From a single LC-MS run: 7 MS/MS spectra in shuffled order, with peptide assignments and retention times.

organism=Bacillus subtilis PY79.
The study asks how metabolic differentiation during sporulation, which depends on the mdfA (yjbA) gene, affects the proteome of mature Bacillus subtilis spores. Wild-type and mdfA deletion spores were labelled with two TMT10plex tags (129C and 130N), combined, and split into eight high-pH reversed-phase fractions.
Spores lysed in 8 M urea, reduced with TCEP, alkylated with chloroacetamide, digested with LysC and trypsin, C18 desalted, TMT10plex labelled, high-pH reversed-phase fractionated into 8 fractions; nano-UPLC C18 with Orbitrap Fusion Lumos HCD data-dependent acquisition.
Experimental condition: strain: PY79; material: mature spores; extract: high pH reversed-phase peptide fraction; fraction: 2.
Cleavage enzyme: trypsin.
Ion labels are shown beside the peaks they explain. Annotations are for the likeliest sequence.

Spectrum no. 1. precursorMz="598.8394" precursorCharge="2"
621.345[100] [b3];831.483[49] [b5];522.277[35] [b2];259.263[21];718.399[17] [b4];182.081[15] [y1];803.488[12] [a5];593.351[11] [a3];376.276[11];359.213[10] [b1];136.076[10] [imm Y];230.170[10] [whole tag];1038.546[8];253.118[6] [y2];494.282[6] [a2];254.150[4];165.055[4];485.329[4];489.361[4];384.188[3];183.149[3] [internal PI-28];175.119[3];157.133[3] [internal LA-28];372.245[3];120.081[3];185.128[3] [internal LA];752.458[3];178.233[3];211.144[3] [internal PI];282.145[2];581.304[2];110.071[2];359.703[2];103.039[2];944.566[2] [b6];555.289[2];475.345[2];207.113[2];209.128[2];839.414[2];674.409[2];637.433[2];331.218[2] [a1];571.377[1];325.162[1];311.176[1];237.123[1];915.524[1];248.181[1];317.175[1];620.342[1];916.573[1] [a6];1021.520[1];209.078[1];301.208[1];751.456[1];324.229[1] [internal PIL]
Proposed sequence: (tmt)-EYVPILAY
How sure: very strong, 99%
tR = 89.3 min

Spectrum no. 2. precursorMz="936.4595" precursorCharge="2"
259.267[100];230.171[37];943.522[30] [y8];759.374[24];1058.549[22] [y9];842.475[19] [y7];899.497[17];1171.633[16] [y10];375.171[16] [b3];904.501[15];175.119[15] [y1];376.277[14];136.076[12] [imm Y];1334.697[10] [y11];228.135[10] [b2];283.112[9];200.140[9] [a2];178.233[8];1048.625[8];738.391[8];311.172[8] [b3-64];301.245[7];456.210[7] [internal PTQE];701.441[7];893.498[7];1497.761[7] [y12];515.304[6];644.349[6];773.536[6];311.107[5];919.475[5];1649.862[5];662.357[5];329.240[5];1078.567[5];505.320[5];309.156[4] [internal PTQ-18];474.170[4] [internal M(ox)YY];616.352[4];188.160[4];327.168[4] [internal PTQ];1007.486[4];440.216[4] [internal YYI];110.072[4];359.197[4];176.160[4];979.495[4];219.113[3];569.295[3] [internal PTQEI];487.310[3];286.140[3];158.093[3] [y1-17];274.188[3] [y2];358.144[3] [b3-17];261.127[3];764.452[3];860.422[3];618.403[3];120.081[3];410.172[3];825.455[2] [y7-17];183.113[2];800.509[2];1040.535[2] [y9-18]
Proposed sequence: NLM(ox)YYIDTPTQEIVR
How sure: very strong, 99%
tR = 65.8 min

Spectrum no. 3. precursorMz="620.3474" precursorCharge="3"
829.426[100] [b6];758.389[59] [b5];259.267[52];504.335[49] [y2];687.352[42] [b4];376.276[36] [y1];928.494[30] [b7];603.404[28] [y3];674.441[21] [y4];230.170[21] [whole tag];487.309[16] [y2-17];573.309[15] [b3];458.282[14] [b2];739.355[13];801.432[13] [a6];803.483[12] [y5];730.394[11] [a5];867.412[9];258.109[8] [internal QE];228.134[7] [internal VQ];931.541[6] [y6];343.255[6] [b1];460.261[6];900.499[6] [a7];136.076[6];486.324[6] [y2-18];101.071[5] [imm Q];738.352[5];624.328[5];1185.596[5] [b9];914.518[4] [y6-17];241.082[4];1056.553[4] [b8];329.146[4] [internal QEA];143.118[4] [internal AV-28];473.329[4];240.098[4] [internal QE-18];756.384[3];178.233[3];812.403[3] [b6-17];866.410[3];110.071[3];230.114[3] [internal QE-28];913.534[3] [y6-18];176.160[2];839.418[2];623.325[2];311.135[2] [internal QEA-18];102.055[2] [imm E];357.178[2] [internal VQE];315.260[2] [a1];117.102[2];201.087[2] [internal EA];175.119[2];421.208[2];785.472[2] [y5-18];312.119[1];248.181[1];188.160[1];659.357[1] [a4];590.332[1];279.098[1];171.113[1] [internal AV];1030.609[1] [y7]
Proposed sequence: (tmt)-LN(deam)DNAAVQEAVQK(tmt)
How sure: very strong, 99%
tR = 53.2 min

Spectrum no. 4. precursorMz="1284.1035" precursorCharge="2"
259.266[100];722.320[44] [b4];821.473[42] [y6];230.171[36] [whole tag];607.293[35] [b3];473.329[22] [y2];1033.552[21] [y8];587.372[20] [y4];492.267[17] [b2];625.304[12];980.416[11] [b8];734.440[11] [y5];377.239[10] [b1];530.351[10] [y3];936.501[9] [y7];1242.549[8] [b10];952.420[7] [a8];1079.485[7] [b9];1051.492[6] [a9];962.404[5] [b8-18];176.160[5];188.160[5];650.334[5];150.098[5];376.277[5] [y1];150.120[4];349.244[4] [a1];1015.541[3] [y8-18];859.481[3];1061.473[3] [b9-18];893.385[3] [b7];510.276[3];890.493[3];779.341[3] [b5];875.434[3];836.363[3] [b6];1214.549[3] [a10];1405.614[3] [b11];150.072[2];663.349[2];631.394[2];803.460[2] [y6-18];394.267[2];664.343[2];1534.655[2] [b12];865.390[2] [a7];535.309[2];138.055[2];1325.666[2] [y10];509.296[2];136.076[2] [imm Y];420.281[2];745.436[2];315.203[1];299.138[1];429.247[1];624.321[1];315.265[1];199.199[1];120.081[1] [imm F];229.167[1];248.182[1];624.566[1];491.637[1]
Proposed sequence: (tmt)-FDDN(deam)GGGSVYYEPN(deam)SFGGPK(tmt)
How sure: very strong, 99%
tR = 69.0 min

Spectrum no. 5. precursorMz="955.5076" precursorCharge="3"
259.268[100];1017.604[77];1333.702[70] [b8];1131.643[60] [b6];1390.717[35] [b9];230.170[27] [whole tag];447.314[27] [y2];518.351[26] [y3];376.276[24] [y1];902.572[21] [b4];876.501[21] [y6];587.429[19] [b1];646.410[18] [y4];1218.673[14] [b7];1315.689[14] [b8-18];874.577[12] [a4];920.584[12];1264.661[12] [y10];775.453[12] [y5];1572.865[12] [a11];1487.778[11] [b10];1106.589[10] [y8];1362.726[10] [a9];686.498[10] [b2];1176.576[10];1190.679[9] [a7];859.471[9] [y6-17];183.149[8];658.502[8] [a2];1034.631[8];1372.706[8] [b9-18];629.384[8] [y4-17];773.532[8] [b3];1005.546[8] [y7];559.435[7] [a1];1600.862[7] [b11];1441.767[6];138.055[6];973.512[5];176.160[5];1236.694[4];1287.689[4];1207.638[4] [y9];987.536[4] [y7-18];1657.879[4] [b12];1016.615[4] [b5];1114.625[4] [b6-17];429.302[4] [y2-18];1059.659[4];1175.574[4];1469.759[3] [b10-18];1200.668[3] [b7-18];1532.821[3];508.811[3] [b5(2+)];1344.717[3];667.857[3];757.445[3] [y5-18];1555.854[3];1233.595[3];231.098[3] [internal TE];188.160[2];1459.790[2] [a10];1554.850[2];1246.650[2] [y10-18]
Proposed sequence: (tmt)-K(tmt)VSENN(deam)SN(deam)GPIGTTETEQAAK(tmt)
How sure: strong, 95%
tR = 40.9 min

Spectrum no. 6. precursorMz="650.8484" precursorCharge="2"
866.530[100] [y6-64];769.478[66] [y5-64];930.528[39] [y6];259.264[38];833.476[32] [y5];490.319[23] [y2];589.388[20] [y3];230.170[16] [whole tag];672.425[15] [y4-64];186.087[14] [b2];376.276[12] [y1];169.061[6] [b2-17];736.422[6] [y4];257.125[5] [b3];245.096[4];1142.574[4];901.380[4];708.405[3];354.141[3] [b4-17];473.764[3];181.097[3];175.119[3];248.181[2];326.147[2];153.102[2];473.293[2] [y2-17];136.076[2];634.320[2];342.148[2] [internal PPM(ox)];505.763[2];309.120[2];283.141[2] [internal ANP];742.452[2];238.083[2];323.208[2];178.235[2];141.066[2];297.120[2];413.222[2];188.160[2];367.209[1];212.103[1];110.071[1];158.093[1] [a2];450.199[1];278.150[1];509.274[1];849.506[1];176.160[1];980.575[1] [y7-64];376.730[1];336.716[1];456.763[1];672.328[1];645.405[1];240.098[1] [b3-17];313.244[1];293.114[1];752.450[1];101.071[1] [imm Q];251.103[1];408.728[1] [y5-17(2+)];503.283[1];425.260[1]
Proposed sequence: GQANPPM(ox)VNK(tmt)
How sure: very strong, 99%
tR = 21.0 min

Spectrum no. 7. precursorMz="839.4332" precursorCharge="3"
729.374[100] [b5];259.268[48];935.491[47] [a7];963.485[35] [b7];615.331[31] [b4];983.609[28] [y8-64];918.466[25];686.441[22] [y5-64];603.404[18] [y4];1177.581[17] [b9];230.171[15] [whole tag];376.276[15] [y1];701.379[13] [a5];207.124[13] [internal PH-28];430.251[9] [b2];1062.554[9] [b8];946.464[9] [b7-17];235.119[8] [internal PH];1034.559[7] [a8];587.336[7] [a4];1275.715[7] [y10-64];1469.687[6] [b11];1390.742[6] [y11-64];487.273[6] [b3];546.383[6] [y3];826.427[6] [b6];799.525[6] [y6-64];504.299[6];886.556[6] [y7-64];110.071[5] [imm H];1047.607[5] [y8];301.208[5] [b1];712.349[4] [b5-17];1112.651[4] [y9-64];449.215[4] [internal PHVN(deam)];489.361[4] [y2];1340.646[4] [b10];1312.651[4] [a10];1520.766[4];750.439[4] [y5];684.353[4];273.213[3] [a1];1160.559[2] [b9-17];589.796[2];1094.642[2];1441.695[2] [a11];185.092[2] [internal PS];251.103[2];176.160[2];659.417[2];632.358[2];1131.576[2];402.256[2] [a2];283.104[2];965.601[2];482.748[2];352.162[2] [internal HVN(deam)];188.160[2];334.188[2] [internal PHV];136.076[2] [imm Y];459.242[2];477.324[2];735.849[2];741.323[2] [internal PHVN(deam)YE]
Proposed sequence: (tmt)-AEGQNPHVN(deam)YEPSIM(ox)GGLK(tmt)
How sure: very strong, 99%
tR = 50.9 min